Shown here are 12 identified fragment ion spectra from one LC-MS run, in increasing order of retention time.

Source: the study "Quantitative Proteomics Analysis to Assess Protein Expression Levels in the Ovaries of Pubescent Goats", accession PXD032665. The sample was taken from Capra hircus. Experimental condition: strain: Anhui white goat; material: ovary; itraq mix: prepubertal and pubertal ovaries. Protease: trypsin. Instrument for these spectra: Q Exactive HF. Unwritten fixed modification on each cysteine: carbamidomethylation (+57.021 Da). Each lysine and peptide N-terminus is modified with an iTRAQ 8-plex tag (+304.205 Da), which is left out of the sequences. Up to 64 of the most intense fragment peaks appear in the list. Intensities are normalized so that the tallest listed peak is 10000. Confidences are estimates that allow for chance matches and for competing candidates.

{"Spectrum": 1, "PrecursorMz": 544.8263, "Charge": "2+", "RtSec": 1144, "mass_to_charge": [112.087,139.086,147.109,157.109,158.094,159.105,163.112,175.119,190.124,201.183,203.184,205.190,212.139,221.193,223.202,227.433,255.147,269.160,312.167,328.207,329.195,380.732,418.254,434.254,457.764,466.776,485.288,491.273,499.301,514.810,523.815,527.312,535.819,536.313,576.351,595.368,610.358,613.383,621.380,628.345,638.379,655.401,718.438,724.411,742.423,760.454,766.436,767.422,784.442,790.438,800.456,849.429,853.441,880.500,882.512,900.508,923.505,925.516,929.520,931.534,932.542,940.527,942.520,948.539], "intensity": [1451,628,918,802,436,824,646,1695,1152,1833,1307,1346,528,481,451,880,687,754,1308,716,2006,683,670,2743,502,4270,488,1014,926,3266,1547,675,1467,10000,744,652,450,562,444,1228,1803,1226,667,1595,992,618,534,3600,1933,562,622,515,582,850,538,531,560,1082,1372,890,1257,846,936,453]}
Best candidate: EGLRGPR (very likely)
Peak labels:
112.087	immonium R-NH3
157.109	y(1)-H2O
158.094	y(1)-NH3
175.119	y(1)
255.147	y(2)-NH3
312.167	y(3)-NH3
328.207	y(6)++
329.195	y(3)
380.732	b(4)++
434.254	b(1)
457.764	b(6)++
485.288	y(4)
491.273	b(2)
535.819	prec-H2O++
536.313	prec-NH3++
638.379	y(6)-NH3
655.401	y(6)
760.454	b(4)
800.456	b(5)-NH3

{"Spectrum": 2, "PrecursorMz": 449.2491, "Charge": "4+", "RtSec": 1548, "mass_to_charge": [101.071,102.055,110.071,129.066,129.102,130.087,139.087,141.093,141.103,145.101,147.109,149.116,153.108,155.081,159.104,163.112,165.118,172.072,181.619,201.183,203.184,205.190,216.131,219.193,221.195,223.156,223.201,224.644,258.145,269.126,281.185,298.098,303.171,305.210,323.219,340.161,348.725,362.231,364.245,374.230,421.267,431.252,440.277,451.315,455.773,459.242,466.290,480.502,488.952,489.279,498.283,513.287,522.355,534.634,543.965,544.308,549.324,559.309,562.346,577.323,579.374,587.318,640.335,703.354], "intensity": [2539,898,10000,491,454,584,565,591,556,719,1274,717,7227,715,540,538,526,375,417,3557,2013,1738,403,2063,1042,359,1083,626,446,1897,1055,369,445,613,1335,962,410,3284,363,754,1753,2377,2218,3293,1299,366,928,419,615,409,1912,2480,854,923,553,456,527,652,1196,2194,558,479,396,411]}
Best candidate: GSQPGNAEGLQK (very likely)
Peak labels:
101.071	immonium Q
102.055	immonium E
362.231	b(1)
421.267	a(2)
431.252	b(2)-H2O
451.315	y(1)
549.324	a(3)
559.309	b(3)-H2O
562.346	y(2)-NH3
577.323	b(3)
579.374	y(2)

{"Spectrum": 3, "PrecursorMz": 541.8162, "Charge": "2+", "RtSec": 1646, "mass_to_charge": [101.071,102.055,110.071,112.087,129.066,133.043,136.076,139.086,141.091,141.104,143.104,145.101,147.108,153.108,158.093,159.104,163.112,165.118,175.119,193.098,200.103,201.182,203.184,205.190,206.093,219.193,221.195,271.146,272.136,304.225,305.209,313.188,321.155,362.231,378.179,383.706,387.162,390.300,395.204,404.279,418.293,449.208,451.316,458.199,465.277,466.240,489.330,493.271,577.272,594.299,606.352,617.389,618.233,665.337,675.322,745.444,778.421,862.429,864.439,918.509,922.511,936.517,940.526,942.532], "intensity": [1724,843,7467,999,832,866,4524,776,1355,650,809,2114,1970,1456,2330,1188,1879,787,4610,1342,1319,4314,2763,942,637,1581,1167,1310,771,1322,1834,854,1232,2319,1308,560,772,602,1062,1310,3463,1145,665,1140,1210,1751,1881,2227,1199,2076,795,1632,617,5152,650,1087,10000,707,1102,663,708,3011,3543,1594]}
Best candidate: LAQAGYR (near certain)
Peak labels:
101.071	immonium Q
112.087	immonium R-NH3
136.076	immonium Y
158.093	y(1)-NH3
175.119	y(1)
305.209	intact tag
321.155	y(2)-NH3
378.179	y(3)-NH3
390.300	a(1)
395.204	y(3)
418.293	b(1)
449.208	y(4)-NH3
466.240	y(4)
489.330	b(2)
577.272	y(5)-NH3
594.299	y(5)
617.389	b(3)
665.337	y(6)
745.444	b(5)

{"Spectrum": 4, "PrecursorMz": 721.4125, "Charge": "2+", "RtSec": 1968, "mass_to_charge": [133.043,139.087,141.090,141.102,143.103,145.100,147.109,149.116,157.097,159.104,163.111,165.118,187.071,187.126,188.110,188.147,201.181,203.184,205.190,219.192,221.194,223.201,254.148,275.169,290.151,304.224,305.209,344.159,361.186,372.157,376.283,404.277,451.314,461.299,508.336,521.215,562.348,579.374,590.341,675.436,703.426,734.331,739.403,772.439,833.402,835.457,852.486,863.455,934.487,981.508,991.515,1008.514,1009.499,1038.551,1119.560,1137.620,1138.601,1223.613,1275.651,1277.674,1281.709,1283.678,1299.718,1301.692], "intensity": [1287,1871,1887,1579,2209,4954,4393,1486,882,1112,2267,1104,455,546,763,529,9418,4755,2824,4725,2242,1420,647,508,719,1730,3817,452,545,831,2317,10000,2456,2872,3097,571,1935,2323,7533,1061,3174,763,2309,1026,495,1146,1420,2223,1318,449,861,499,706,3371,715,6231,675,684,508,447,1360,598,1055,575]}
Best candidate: VGELCAGK (near certain)
Peak labels:
133.043	immonium C(cam)
305.209	intact tag
376.283	a(1)
404.277	b(1)
451.314	y(1)
461.299	b(2)
508.336	y(2)
562.348	a(3)
579.374	y(3)
590.341	b(3)
703.426	b(4)
739.403	y(4)
835.457	y(5)-NH3
852.486	y(5)
863.455	b(5)
934.487	b(6)
991.515	b(7)
1038.551	y(7)

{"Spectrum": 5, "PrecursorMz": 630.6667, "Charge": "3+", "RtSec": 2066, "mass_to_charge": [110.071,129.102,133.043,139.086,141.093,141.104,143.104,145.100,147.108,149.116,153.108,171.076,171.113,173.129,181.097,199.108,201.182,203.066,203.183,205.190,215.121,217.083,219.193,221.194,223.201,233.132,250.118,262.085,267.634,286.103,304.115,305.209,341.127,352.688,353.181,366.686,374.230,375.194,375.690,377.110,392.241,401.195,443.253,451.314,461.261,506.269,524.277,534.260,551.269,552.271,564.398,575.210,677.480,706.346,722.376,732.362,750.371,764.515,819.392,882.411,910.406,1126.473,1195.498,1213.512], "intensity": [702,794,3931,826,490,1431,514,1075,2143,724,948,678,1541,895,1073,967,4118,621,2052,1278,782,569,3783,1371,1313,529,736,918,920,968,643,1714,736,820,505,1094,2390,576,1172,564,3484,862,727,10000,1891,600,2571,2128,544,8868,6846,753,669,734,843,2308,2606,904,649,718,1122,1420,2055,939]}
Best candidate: SCPTCTDSLLK (near certain)
Peak labels:
133.043	immonium C(cam)
171.113	int PT-CO
181.097	int PT-H2O
199.108	int PT
203.066	int DS
262.085	int TC
286.103	int TDS-H2O
304.115	int TDS
305.209	intact tag
377.110	int CTD
392.241	b(1)
451.314	y(1)
524.277	a(2)
534.260	b(2)-H2O
552.271	b(2)
564.398	y(2)
575.210	int PTCTD
677.480	y(3)
722.376	a(4)
732.362	b(4)-H2O
750.371	b(4)
764.515	y(4)
882.411	a(5)
910.406	b(5)
1126.473	b(7)
1195.498	b(8)-H2O
1213.512	b(8)

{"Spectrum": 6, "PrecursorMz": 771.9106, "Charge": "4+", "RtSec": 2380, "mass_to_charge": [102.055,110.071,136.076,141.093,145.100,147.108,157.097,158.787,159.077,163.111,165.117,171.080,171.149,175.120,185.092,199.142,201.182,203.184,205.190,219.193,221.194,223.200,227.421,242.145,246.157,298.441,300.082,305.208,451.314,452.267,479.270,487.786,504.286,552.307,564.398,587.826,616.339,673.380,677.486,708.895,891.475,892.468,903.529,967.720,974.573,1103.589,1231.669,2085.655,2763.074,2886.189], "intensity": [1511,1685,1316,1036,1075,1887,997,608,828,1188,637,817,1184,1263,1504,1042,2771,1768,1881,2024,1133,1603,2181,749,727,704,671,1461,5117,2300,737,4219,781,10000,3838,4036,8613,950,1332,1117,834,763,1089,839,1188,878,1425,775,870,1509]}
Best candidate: RAAAASAAEAGIATTGTEDSDDALLK (very likely)
Peak labels:
102.055	immonium E
159.077	int AS
451.314	y(1)
452.267	b(7)++
479.270	b(8)-NH3++
487.786	b(8)++
552.307	b(9)++
564.398	y(2)
587.826	b(10)++
616.339	b(11)++
677.486	y(3)
903.529	b(7)
974.573	b(8)
1231.669	b(11)

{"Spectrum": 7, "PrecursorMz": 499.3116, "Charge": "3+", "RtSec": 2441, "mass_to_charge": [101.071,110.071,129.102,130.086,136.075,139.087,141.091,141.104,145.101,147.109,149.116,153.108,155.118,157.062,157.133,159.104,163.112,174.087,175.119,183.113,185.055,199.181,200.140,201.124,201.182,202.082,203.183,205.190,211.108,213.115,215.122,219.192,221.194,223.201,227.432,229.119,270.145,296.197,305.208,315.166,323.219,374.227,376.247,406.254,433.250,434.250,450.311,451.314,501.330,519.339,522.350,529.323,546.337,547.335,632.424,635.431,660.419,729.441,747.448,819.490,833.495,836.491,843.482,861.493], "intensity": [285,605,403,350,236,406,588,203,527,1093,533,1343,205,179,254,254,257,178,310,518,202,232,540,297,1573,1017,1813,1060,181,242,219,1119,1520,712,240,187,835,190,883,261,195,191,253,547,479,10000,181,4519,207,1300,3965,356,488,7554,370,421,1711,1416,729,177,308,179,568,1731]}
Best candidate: EIISNLAK (near certain)
Peak labels:
174.087	int SN-CO
202.082	int SN
305.208	intact tag
406.254	a(1)
434.250	b(1)
451.314	y(1)
519.339	a(2)
522.350	y(2)
529.323	b(2)-H2O
547.335	b(2)
632.424	a(3)
635.431	y(3)
660.419	b(3)
729.441	b(4)-H2O
747.448	b(4)
833.495	a(5)
843.482	b(5)-H2O
861.493	b(5)

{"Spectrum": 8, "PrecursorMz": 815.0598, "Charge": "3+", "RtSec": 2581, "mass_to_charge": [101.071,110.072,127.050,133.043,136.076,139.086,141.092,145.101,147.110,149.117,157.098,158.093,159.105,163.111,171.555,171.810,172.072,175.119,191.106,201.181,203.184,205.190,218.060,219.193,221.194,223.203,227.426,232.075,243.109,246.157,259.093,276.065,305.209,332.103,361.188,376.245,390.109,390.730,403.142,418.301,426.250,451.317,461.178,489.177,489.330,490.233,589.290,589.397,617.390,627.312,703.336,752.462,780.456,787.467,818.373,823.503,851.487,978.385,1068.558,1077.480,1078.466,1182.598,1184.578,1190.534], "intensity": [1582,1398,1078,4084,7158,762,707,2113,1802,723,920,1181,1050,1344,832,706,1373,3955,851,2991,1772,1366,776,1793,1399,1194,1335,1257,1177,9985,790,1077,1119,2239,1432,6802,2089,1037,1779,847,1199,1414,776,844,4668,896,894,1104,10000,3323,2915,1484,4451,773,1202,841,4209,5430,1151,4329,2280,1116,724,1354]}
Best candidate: ALQYACGNALVCDNVEDAR (near certain)
Peak labels:
101.071	immonium Q
133.043	immonium C(cam)
136.076	immonium Y
158.093	y(1)-NH3
172.072	int GN
175.119	y(1)
218.060	int CG
232.075	int AC
243.109	int GNA
246.157	y(2)
276.065	int CD
332.103	int CGN
361.188	y(3)
376.245	b(1)
390.109	int CDN
403.142	int ACGN
489.177	int VCDN
489.330	b(2)
490.233	y(4)
589.290	y(5)
589.397	a(3)
617.390	b(3)
703.336	y(6)
752.462	a(4)
780.456	b(4)
818.373	y(7)
823.503	a(5)
851.487	b(5)
978.385	y(8)
1068.558	b(7)
1077.480	y(9)
1182.598	b(8)
1190.534	y(10)

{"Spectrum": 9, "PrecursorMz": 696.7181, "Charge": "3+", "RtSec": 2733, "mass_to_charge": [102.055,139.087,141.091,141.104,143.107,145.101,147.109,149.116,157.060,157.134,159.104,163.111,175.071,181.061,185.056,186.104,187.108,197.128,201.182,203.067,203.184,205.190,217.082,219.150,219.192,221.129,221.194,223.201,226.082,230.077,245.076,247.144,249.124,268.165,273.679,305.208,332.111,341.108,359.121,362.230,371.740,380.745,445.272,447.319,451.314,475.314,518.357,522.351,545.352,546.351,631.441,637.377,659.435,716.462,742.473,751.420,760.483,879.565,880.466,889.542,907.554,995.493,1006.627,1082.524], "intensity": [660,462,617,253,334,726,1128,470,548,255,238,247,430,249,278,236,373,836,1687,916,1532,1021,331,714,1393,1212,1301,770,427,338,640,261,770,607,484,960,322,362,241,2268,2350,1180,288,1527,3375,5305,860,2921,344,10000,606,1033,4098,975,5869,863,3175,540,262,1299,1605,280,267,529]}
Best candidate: GLAITFVSDENDAK (near certain)
Peak labels:
102.055	immonium E
175.071	int SD-CO
185.056	int SD-H2O
187.108	int VS
203.067	int SD
217.082	int DE-CO
221.129	int TF-CO
230.077	int ND
245.076	int DE
247.144	int FV
249.124	int TF
305.208	intact tag
362.230	b(1)
447.319	a(2)
451.314	y(1)
475.314	b(2)
518.357	a(3)
522.351	y(2)
546.351	b(3)
631.441	a(4)
637.377	y(3)
659.435	b(4)
742.473	b(5)-H2O
751.420	y(4)
760.483	b(5)
880.466	y(5)
889.542	b(6)-H2O
907.554	b(6)
995.493	y(6)
1006.627	b(7)
1082.524	y(7)

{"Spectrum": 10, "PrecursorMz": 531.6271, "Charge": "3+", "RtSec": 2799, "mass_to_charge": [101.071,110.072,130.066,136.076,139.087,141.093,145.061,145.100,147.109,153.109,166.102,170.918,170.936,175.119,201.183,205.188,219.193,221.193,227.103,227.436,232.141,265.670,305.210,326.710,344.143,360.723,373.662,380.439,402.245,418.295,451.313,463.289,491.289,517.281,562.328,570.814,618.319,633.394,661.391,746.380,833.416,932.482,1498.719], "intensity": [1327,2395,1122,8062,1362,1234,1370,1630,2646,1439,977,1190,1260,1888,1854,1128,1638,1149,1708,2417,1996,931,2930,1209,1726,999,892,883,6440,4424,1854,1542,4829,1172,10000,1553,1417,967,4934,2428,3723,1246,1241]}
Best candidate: WAVVSGATDGIGR (near certain)
Peak labels:
145.061	int SG
175.119	y(1)
232.141	y(2)
402.245	y(4)
463.289	a(1)
491.289	b(1)
517.281	y(5)
562.328	b(2)
618.319	y(6)
633.394	a(3)
661.391	b(3)
746.380	y(8)
833.416	y(9)
932.482	y(10)

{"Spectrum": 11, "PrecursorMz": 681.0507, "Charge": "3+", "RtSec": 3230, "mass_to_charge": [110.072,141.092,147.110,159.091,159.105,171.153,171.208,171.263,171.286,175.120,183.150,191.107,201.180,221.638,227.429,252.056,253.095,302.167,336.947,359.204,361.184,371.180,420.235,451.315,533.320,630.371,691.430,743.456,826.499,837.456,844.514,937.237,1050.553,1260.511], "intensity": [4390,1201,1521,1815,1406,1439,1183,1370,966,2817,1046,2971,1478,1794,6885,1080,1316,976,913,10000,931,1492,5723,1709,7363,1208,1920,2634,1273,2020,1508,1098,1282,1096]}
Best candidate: DLPITFNVLIHDPSR (near certain)
Peak labels:
110.072	immonium H
175.120	y(1)
359.204	y(3)
361.184	int FNV
420.235	b(1)
533.320	b(2)
630.371	b(3)
743.456	b(4)
826.499	b(5)-H2O
837.456	y(7)
844.514	b(5)
1050.553	y(9)

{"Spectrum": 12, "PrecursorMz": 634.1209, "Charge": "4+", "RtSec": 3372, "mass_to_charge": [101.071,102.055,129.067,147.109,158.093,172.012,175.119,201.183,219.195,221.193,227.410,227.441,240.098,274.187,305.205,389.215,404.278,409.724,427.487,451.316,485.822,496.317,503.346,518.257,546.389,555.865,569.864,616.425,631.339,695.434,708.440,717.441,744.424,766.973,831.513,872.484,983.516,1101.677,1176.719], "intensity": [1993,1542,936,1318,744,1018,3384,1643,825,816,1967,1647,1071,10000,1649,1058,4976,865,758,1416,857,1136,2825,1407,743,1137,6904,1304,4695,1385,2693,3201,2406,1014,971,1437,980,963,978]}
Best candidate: VVLPTRPAPPTVEQILEDVR (near certain)
Peak labels:
101.071	immonium Q
102.055	immonium E
158.093	y(1)-NH3
175.119	y(1)
274.187	y(2)
389.215	y(3)
404.278	b(1)
485.822	b(6)++
503.346	b(2)
518.257	y(4)
569.864	b(8)++
616.425	b(3)
631.339	y(5)
708.440	b(11)-H2O++
717.441	b(11)++
744.424	y(6)
766.973	b(12)++
831.513	b(13)++
872.484	y(7)
983.516	y(8)-H2O